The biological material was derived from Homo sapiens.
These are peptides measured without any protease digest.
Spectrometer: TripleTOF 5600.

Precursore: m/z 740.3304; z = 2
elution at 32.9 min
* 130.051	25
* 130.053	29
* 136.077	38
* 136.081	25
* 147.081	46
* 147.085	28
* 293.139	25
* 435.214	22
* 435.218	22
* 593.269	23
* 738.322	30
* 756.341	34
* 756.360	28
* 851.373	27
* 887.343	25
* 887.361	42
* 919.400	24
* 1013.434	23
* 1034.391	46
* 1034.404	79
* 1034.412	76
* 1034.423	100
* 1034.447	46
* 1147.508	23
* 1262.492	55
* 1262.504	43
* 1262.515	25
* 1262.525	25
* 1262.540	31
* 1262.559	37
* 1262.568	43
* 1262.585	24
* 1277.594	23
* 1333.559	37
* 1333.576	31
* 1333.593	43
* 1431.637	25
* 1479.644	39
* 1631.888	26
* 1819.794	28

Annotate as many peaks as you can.
593.269 b6; 756.341 b7; 919.400 b8; 1034.423 b9; 1147.508 b10; 1262.540 b11; 1333.576 b12; 130.051 y1-NH3; 738.322 b7-H2O; 1479.644 precursor; 136.077 imm(Y)

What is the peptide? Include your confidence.
#1 FPGSFGYYDIDAQ - 90%